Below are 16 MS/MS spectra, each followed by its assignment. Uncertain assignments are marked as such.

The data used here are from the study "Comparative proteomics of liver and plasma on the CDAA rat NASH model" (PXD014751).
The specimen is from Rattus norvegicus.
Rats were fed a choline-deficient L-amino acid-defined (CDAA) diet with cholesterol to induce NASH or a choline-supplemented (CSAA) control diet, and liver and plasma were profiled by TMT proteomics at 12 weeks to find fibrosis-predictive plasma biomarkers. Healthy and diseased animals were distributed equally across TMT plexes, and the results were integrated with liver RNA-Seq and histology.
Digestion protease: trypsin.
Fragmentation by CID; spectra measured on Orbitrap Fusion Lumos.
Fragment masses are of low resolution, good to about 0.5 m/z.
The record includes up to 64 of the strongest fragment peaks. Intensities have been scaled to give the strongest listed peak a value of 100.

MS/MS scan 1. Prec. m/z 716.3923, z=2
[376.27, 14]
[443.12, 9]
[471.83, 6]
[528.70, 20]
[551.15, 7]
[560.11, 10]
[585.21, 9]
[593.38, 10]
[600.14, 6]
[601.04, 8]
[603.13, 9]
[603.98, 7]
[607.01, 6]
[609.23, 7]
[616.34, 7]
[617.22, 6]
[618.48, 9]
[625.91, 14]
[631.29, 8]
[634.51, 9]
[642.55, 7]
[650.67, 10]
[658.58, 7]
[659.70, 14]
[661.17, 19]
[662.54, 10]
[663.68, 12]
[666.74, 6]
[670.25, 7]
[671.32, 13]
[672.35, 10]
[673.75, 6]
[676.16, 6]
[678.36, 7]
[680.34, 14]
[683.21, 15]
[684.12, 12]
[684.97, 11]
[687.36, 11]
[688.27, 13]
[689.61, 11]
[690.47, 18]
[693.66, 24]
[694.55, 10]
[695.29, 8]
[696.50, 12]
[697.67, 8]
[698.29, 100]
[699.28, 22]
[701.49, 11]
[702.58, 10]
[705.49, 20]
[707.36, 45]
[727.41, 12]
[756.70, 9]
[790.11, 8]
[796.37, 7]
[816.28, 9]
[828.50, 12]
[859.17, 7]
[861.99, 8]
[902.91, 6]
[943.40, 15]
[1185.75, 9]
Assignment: [+229.1629]-VAVDLTDLEDL, possible
Interpreted peaks: 376.27: y3, 705.49: y6, 727.41: b5, 828.50: b6, 943.40: b7, 1185.75: b9, 687.36: y6-H2O, 707.36: prec-H2O^2

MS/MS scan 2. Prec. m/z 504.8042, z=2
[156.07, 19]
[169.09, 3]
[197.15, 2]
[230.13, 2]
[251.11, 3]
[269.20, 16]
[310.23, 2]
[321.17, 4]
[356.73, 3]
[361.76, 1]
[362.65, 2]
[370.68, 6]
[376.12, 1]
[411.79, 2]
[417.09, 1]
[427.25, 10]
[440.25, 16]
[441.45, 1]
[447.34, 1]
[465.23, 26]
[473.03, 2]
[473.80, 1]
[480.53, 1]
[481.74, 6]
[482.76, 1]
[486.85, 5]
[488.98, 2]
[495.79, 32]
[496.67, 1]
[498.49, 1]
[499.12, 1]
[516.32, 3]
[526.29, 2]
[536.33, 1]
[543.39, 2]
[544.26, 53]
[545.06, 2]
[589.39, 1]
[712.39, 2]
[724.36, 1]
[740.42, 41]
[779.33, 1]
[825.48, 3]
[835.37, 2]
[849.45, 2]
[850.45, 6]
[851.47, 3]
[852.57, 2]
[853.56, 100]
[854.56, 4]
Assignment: no confident match

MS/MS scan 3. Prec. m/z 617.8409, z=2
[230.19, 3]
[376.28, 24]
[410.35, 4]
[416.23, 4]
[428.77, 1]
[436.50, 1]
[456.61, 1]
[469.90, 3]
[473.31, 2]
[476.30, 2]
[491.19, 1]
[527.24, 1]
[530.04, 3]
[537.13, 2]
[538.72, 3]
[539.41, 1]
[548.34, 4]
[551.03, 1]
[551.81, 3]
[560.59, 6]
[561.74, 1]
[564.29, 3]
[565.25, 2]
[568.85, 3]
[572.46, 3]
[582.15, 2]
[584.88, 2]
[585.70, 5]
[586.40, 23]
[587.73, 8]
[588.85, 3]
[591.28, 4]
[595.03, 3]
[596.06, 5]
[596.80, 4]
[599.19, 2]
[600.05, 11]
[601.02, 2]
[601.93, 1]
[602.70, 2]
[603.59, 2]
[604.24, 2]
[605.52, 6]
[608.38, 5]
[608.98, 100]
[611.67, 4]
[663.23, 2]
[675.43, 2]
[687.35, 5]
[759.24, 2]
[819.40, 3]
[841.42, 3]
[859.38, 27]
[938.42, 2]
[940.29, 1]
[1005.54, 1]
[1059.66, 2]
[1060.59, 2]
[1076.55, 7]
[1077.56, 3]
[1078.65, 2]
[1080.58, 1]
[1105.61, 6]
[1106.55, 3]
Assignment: [+229.1629]-ADRDGDK[+229.1629], likely
Interpreted peaks: 376.28: y1, 548.34: y3, 819.40: y5, 410.35: y5^2, 416.23: b2, 572.46: b3, 687.35: b4, 859.38: b6, 841.42: b6-H2O, 608.98: prec-H2O^2

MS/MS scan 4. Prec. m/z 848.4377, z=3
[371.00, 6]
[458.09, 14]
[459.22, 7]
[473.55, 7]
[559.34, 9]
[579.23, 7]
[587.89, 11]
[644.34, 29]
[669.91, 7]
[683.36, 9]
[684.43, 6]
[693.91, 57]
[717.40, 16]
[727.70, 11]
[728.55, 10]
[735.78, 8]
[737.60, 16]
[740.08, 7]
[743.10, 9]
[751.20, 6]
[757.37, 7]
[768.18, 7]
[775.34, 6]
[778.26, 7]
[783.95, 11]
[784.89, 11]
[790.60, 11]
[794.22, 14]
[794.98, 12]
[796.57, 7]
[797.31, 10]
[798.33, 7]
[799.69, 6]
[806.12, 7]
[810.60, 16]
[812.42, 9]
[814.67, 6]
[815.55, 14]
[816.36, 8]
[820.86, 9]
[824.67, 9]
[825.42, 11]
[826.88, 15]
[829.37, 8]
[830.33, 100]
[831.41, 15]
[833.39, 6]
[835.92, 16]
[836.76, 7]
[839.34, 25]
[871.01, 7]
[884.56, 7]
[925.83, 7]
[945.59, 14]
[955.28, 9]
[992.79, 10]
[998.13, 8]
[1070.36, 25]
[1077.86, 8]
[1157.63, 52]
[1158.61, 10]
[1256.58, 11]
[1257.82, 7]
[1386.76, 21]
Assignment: [+229.1629]-ESSAILDNDLVSPDEAVTSPVR, probable
Interpreted peaks: 458.09: y4, 559.34: y5, 1070.36: y10, 1157.63: y11, 579.23: y11^2, 1256.58: y12, 743.10: y14^2, 717.40: b5, 830.33: b6, 945.59: b7, 587.89: b9^2, 1386.76: b11, 693.91: b11^2, 737.60: b12^2, 812.42: b6-H2O, 831.41: b6+i, 1158.61: y11+i

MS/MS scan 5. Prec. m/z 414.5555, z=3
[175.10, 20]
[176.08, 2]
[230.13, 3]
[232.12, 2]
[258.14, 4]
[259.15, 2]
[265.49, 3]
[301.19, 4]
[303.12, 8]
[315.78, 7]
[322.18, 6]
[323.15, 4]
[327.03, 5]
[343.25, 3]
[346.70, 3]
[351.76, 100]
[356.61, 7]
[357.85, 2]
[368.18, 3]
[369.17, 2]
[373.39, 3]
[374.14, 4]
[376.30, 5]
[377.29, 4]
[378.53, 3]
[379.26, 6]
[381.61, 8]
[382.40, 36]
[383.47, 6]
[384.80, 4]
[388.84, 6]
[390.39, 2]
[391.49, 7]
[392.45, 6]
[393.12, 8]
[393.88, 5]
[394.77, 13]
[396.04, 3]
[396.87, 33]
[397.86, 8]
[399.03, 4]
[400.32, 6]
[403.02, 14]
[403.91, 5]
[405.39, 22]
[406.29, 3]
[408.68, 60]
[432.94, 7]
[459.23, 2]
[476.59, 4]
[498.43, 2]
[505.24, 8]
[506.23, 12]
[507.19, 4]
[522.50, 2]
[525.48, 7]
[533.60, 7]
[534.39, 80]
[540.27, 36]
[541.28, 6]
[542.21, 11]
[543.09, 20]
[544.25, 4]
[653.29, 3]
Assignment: [+229.1629]-SGRGDHLDR, possible
Interpreted peaks: 175.10: y1, 403.02: y3, 540.27: y4, 374.14: b2, 351.76: b5^2, 534.39: b8^2, 408.68: prec-H2O^3, 403.91: y3+i, 541.28: y4+i

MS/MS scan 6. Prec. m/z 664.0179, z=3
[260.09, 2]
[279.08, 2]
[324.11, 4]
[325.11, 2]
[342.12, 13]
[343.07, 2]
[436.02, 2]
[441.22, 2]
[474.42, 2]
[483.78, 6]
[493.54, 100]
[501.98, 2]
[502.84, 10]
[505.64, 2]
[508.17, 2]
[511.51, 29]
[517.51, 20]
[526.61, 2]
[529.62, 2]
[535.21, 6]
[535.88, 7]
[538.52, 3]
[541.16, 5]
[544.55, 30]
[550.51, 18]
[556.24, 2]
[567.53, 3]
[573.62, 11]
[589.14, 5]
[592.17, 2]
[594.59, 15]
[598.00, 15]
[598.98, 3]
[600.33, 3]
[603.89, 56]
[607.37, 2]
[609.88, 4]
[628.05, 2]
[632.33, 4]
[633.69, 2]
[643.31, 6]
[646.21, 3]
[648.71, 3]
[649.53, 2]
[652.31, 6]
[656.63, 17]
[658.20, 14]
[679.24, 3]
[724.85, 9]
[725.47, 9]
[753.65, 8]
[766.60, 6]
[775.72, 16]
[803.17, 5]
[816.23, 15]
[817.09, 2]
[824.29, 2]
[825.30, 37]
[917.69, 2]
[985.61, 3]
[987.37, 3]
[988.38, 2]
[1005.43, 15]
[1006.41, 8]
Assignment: not identified

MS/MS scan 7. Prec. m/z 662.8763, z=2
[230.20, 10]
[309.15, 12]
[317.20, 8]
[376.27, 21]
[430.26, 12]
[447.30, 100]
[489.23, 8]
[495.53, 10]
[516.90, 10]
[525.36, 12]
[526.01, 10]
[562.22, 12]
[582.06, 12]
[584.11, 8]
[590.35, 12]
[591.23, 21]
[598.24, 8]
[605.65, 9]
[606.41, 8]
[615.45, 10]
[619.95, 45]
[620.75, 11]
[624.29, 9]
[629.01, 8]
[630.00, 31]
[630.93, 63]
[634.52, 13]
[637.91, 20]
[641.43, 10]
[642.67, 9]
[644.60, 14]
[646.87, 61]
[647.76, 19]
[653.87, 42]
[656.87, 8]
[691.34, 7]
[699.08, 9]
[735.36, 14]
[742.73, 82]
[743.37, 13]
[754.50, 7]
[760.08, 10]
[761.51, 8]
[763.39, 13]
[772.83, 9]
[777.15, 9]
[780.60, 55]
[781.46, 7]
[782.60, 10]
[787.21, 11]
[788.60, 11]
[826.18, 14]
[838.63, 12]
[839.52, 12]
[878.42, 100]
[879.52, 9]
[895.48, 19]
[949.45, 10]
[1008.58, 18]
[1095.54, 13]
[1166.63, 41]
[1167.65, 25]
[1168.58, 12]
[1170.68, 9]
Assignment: unknown

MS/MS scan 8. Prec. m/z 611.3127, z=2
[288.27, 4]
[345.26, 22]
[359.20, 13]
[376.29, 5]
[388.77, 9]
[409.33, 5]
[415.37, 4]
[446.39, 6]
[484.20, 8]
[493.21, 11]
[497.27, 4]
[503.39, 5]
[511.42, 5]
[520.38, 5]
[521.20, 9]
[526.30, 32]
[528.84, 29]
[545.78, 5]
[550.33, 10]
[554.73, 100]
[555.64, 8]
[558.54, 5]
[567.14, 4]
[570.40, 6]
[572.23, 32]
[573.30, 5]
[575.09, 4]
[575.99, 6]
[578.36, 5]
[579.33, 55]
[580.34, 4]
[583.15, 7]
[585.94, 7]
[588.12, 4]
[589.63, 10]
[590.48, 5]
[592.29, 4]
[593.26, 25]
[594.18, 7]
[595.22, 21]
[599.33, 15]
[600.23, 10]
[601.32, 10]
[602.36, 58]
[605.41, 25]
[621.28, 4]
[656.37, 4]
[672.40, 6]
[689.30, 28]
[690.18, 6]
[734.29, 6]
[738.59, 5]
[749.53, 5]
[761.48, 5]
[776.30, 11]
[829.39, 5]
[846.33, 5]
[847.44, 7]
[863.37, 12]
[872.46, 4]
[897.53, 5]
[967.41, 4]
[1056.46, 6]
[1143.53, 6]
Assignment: [+42.0106]-AGPGPGAALESPR, likely
Interpreted peaks: 359.20: y3, 672.40: y6, 897.53: y9, 526.30: y11^2, 554.73: y12^2, 550.33: b7, 621.28: b8, 734.29: b9, 863.37: b10, 593.26: a8, 602.36: prec-H2O^2

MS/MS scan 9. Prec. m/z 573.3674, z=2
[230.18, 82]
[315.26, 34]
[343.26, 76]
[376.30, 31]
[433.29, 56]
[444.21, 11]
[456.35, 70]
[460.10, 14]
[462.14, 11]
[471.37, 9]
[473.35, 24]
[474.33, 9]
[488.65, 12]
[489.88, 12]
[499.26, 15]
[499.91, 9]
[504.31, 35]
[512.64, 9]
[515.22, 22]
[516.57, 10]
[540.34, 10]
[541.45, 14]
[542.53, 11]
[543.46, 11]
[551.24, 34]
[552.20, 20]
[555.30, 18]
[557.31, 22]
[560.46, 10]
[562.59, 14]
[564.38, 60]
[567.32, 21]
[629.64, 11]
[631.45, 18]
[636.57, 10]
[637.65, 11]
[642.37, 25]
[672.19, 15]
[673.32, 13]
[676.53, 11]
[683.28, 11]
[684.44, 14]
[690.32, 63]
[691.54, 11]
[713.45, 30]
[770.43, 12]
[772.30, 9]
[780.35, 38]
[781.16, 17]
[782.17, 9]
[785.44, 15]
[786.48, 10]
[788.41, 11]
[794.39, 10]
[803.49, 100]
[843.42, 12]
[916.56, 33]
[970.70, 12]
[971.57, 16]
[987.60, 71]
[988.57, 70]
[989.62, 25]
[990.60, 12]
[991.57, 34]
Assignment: [+229.1629]-ILDAAGK[+229.1629], likely
Interpreted peaks: 376.30: y1, 433.29: y2, 504.31: y3, 690.32: y5, 803.49: y6, 343.26: b1, 456.35: b2, 642.37: b4, 713.45: b5, 770.43: b6, 785.44: y6-H2O, 315.26: a1, 543.46: a3, 564.38: prec-H2O^2

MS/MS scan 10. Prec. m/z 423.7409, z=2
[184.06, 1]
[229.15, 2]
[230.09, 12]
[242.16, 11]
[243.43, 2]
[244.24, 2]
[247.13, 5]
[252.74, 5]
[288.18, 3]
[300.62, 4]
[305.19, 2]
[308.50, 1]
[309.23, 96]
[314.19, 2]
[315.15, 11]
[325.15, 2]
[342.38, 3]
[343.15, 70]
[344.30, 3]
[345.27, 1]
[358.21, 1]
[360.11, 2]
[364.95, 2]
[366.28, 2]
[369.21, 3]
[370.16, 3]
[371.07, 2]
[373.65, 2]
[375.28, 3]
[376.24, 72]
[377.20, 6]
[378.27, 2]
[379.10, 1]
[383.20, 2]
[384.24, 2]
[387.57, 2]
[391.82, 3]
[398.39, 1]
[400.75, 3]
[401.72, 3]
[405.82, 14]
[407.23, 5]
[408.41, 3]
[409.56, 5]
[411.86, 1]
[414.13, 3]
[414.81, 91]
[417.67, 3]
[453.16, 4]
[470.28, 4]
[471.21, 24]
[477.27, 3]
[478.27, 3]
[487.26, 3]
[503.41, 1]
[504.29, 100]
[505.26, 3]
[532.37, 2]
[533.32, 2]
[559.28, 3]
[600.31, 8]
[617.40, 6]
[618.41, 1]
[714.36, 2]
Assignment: no reliable match

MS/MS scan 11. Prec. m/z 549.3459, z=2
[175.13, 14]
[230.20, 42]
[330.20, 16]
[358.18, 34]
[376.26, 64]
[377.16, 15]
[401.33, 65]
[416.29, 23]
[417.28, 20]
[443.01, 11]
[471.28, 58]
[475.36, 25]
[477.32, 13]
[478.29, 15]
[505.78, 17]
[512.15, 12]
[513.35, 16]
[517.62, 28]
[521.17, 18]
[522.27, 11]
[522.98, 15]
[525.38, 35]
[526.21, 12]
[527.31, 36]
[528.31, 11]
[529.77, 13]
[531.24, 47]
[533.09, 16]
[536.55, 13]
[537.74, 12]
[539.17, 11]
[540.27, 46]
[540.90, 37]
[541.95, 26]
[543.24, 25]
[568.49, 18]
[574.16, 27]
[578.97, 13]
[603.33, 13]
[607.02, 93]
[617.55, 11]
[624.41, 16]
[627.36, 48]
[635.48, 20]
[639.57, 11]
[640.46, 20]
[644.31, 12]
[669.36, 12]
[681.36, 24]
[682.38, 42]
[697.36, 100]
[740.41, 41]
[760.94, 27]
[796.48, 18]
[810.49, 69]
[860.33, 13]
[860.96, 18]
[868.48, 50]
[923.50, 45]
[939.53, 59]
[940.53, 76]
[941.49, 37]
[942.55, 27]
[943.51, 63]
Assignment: [+229.1629]-QLPELIR, likely
Interpreted peaks: 175.13: y1, 401.33: y3, 627.36: y5, 740.41: y6, 358.18: b1, 471.28: b2, 697.36: b4, 810.49: b5, 923.50: b6, 330.20: a1, 669.36: a4, 540.27: prec-H2O^2

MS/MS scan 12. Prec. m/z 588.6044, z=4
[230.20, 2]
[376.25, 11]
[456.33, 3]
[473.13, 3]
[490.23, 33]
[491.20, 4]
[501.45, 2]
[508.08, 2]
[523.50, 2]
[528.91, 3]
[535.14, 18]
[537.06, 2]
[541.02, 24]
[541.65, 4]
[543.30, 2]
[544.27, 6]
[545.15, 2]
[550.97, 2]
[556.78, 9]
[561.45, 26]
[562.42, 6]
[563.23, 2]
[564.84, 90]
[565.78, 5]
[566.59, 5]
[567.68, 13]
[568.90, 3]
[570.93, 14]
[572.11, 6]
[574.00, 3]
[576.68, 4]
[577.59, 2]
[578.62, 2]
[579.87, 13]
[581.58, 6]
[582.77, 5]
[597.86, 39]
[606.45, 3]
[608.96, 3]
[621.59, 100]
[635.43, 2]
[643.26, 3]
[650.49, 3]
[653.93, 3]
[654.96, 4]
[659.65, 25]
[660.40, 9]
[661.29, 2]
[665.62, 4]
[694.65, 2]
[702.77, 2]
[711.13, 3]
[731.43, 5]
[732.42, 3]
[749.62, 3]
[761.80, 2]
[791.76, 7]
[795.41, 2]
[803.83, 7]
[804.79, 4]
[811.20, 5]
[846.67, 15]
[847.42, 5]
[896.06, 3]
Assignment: none found

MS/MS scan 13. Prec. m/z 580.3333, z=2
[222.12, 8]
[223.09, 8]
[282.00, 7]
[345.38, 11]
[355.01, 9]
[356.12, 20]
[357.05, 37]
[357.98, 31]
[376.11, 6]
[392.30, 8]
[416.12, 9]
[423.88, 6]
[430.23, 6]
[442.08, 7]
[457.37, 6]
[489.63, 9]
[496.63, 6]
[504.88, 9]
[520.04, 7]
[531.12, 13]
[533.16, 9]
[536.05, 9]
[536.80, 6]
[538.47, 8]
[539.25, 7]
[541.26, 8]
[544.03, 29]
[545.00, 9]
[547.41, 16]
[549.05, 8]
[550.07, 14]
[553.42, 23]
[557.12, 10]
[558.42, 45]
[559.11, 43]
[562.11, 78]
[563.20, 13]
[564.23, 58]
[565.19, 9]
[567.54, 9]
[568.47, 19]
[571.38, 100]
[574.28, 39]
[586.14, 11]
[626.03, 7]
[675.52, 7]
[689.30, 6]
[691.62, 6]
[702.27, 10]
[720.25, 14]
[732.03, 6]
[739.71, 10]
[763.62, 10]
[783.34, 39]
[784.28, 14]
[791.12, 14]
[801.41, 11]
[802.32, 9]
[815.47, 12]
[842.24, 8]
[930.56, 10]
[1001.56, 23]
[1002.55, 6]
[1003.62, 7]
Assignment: no reliable match

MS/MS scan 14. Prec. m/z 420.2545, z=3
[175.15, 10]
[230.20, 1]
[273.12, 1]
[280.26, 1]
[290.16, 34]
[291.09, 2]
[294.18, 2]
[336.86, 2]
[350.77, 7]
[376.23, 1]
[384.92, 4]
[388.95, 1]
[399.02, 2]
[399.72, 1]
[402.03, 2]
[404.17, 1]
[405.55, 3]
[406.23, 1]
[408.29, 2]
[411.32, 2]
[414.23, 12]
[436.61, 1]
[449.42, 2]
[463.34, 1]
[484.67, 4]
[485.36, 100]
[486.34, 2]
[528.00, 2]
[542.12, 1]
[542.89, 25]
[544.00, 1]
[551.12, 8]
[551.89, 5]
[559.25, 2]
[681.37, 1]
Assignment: [+229.1629]-K[+229.1629]LPGDDR, probable
Interpreted peaks: 175.15: y1, 290.16: y2, 294.18: b1^2, 350.77: b2^2, 485.36: b5^2, 542.89: b6^2, 414.23: prec-H2O^3

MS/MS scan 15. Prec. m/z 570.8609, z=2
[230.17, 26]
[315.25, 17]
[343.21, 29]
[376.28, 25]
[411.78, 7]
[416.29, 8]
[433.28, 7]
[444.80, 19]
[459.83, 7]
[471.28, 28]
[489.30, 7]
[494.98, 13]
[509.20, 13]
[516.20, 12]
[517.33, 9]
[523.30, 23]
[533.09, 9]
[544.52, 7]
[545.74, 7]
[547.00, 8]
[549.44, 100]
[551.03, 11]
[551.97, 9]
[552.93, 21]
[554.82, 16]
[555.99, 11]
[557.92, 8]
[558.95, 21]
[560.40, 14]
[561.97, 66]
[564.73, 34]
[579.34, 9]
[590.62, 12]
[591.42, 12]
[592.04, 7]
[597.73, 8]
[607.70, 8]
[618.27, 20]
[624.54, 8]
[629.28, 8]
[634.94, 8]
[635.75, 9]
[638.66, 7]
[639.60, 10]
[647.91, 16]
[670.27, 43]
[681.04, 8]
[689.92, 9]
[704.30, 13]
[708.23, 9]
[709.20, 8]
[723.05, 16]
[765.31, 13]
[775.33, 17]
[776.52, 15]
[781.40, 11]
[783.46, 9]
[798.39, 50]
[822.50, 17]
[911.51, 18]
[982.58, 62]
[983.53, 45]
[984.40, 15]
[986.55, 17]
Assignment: no reliable match

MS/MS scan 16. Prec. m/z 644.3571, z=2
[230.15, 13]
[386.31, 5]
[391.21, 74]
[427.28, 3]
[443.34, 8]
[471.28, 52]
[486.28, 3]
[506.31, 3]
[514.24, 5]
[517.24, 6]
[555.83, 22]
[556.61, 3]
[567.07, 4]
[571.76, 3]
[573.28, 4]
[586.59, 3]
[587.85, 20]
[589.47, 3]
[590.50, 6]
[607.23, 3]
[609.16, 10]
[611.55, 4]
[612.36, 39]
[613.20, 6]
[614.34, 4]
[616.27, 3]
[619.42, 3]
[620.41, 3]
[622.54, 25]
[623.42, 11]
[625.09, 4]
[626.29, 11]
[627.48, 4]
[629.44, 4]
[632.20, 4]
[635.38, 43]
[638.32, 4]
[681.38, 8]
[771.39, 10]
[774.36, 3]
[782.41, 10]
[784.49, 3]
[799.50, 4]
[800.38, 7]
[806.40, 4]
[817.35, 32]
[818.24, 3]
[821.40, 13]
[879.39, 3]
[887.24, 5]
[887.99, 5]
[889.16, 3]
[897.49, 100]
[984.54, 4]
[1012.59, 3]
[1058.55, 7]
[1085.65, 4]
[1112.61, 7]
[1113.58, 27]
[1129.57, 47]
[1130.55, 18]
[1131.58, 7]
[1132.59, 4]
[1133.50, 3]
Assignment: [+42.0106]-AK[+229.1629]PLTDSER, probable
Interpreted peaks: 391.21: y3, 506.31: y4, 607.23: y5, 817.35: y7, 587.85: y8^2, 471.28: b2, 681.38: b4, 782.41: b5, 897.49: b6, 984.54: b7, 1113.58: b8, 800.38: y7-NH3, 879.39: b6-H2O, 443.34: a2, 635.38: prec-H2O^2, 818.24: y7+i